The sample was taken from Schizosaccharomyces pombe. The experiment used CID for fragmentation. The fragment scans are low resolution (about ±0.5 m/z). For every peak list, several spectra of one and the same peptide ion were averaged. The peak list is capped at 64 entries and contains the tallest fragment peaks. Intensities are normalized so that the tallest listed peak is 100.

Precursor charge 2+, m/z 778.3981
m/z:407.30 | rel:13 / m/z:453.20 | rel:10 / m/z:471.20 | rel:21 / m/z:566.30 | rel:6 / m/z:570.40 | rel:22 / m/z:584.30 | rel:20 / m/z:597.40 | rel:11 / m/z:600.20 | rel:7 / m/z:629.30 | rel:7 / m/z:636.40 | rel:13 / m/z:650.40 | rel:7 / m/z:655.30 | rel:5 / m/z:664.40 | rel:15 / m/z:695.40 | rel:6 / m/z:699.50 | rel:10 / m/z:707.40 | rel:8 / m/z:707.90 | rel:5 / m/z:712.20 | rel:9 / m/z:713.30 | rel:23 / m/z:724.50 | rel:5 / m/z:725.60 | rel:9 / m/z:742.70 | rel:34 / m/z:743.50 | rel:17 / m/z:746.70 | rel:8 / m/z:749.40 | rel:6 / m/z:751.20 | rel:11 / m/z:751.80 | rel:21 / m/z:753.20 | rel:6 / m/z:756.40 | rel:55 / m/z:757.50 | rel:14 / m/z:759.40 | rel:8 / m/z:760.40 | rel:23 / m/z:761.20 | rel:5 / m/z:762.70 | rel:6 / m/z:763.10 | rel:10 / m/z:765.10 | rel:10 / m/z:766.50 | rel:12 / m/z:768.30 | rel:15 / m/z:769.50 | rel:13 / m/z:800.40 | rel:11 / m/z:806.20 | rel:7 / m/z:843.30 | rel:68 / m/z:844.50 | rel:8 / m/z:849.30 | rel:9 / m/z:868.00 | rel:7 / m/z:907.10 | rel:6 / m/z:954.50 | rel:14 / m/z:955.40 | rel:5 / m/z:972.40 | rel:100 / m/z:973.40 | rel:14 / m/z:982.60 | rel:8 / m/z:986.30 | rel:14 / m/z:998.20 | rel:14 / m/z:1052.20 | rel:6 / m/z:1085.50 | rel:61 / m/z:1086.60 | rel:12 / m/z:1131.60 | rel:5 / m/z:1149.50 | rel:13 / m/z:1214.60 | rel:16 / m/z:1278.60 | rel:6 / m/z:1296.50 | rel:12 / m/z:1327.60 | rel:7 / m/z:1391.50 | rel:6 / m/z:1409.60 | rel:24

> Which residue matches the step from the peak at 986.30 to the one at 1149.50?
The distance between the peaks is 163.20, which fits the residue mass of tyrosine (Y), 163.06.

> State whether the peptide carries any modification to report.
Negative.

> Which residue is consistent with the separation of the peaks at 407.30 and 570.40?
Here the gap is 163.10, a match for tyrosine (Y) with its residue mass of 163.06.

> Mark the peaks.
407.30 [y3+], 570.40 [y4+], 756.40 [y6+], 843.30 [y7+], 972.40 [y8+], 1085.50 [y9+], 1214.60 [y10+], 1327.60 [y11+], 664.40 [y11++], 471.20 [b4+], 584.30 [b5+], 713.30 [b6+], 800.40 [b7+], 986.30 [b9+], 1149.50 [b10+], 1296.50 [b11+], 1409.60 [b12+], 655.30 [y11-H2O++], 453.20 [b4-H2O+], 566.30 [b5-H2O+], 695.40 [b6-H2O+], 1131.60 [b10-H2O+], 1278.60 [b11-H2O+], 1391.50 [b12-H2O+], 757.50 [y6+ iso1], 973.40 [y8+ iso1], 1086.60 [y9+ iso1]

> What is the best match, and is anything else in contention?
LDLEIESGEYFLK (almost certain)

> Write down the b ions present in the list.
b4, b5, b6, b7, b9, b10, b11 and b12.

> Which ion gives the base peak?
Peak at m/z 972.40, assigned y8+: the last 8 residues (ESGEYFLK), charge 1+.